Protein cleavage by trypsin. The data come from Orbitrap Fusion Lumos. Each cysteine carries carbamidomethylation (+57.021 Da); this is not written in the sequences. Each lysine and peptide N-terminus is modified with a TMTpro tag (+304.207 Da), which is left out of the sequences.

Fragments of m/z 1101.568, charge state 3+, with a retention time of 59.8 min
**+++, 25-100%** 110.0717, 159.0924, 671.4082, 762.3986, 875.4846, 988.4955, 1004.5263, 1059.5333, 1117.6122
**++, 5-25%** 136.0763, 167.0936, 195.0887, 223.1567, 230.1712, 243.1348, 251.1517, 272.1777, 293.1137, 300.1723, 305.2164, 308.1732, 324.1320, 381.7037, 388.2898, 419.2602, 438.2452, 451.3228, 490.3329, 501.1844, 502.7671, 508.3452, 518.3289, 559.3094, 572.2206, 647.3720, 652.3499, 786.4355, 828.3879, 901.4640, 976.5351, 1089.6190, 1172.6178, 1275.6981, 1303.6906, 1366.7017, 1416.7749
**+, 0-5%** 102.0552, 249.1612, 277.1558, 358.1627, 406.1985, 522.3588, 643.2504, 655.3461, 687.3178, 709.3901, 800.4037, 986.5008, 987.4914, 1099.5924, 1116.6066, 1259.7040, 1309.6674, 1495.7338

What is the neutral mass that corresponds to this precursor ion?
3301.682 Da, which is the difference m/z − 1.00728 multiplied by 3.

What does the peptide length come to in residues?
A total of 23 residues.

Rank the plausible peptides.
NVEDIELWLYEVEGHLASDDYGK
Match probability: 99%

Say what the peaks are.
102.06 [Imm-E]; 110.07 [Imm-H]; 136.08 [Imm-Y]; 159.09 [Imm-W]; 167.09 [int. GH-CO]; 195.09 [int. GH]; 223.16 [int. HL-CO]; 243.13 [int. IE]; 249.16 [int. LY-CO]; 251.15 [int. HL]; 272.18 [int. LW-CO]; 277.16 [int. LY]; 293.11 [int. YE]; 300.17 [int. LW]; 305.22 [cleaved tag]; 308.17 [int. GHL]; 324.13 [int. EGH]; 358.16 [int. EDI]; 406.20 [int. LYE]; 419.26 [b1]; 451.32 [y1]; 490.33 [a2]; 508.35 [y2]; 518.33 [b2]; 647.37 [b3]; 655.35 [y9^2]; 671.41 [y3]; 762.40 [b4]; 786.44 [y4]; 875.48 [b5]; 901.46 [y5]; 976.54 [a6]; 987.49 [b6-NH3]; 988.50 [y6]; 1004.53 [b6]; 1059.53 [y7]; 1089.62 [a7]; 1099.59 [b7-H2O]; 1117.61 [b7]; 1172.62 [y8]; 1275.70 [a8]; 1303.69 [b8]; 1309.67 [y9]; 1366.70 [y10]; 1416.77 [b9]; 1495.73 [y11]

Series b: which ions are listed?
b1, b2, b3, b4, b5, b6, b7, b8 and b9.

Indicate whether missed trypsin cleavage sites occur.
None present.